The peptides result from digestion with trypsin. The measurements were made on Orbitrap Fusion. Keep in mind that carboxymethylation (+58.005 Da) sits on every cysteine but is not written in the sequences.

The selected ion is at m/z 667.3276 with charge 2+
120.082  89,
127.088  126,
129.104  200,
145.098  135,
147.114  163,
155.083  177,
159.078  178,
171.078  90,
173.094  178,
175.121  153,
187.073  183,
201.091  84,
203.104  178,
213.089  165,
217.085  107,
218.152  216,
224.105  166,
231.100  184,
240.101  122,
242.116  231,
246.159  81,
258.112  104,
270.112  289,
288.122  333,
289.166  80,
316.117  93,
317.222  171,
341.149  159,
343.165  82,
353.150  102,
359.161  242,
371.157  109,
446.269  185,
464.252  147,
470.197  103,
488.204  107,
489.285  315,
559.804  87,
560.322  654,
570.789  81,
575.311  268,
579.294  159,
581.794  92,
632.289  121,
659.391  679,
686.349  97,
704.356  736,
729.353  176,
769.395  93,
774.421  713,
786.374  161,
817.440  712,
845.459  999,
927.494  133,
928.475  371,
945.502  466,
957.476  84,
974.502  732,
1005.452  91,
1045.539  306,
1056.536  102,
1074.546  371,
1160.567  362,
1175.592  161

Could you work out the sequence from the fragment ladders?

The neutral mass is 1332.641 Da for the 2+ precursor at m/z 667.3276.

In the y series, reading runs from the C-terminus and begins at water plus a proton (19.018):
y1 147.114: +128.096 = K
y2 218.152: +71.038 = A
y3 317.222: +99.070 = V
y4 446.269: +129.047 = E
y5 575.311: +129.042 = E
y6 704.356: +129.045 = E
y7 817.440: +113.084 = L/I
y8 945.502: +128.062 = Q
y9 1074.546: +129.044 = E
y10 1175.592: +101.046 = T
Delta (MH+ - last y): 158.06 = a gap consistent with A + S, or G + T

The steps fix [gap 158.06]TEQLEEEVAK, where a mass stands for residues that they leave open. Any L could be I.

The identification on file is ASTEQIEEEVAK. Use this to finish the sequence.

158.06: AS, 158.069 by calculation
Calculated mass 1332.641 Da; observed 1332.641 Da.

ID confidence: 99%
Peak identities: 147.114 = y1, 218.152 = y2, 317.222 = y3, 446.269 = y4, 575.311 = y5, 704.356 = y6, 817.440 = y7, 945.502 = y8, 1074.546 = y9, 1175.592 = y10, 159.078 = b2, 129.104 = y1-H2O, 686.349 = y6-H2O, 927.494 = y8-H2O, 928.475 = y8-NH3, 464.252 = y8-H2O 2+, 1056.536 = y9-H2O, 579.294 = y10-H2O 2+, 242.116 = b3-H2O, 371.157 = b4-H2O
Looks chimeric with: ATDAEADVASLNR (2+), giving 173.094 = b2, 175.121 = y1, 288.122 = b3, 289.166 = y2, 359.161 = b4, 488.204 = b5, 489.285 = y4, 560.322 = y5, 659.391 = y6, 774.421 = y7, 845.459 = y8, 974.502 = y9, 1045.539 = y10, 1160.567 = y11